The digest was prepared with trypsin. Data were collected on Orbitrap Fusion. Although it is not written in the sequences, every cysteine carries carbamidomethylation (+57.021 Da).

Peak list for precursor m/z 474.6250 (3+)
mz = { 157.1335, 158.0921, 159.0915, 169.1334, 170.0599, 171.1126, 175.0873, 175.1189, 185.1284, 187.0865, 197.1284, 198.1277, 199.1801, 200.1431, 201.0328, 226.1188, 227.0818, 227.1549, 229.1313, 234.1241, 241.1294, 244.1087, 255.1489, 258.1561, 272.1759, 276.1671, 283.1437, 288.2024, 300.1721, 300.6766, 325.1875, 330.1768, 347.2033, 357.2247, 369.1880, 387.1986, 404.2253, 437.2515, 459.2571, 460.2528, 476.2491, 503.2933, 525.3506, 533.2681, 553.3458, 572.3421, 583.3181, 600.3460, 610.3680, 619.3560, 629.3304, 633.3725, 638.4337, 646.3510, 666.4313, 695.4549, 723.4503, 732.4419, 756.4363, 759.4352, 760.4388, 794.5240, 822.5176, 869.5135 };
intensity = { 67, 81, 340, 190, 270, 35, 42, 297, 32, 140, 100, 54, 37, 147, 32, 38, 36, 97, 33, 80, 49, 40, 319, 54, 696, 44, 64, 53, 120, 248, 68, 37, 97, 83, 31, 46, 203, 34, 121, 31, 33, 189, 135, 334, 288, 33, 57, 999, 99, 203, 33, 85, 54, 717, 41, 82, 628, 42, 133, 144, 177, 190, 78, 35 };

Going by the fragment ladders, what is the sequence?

Precursor m/z 474.6250 at 3+ works out to 1420.853 Da neutral mass.

Stepping through the y ions from the C-terminus, beginning from water plus a proton (19.018):
y1 175.1189: +156.1011 = R
y2 276.1671: +101.0482 = T
y3 404.2253: +128.0582 = Q
y4 503.2933: +99.0680 = V
y5 600.3460: +97.0527 = P
y ion 756.4363: +156.0903 = a gap, perhaps R, or G + V
y ion 869.5135: +113.0772 = L/I
Step from the final y ion to the whole peptide (MH+): 552.35 = a gap that this step does not resolve

In the b series, reading runs from the N-terminus and begins at a proton (1.007):
b2 258.1561: +257.1488 = a gap, perhaps E + K, or R + T
b3 357.2247: +99.0686 = V
b5 553.3458: +196.1211 = a gap, perhaps P + V
b6 666.4313: +113.0855 = L/I
b7 723.4503: +57.0190 = G
b8 822.5176: +99.0673 = V

Combined: <257.1488>V<196.1211>LGVPVQTR. These steps give only the mass of each gap. L stands for leucine or isoleucine, which have the same mass.

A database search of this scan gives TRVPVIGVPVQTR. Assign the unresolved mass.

Gap 257.1488 -> TR (257.149)
Gap 196.1211 -> PV (196.121)
The peptide's calculated mass is 1420.851 Da.

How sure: 99%
Annotated peaks: [(158.09, "y1-17"), (175.12, "y1"), (241.13, "b2-17"), (258.16, "b2"), (276.17, "y2"), (300.68, "y5^2+"), (325.19, "int. PVQ"), (357.22, "b3"), (387.20, "y3-17"), (404.23, "y3"), (437.25, "b4-17"), (503.29, "y4"), (525.35, "a5"), (553.35, "b5"), (583.32, "y5-17"), (600.35, "y5"), (638.43, "a6"), (666.43, "b6"), (695.45, "a7"), (723.45, "b7"), (756.44, "y7"), (794.52, "a8"), (822.52, "b8"), (869.51, "y8")]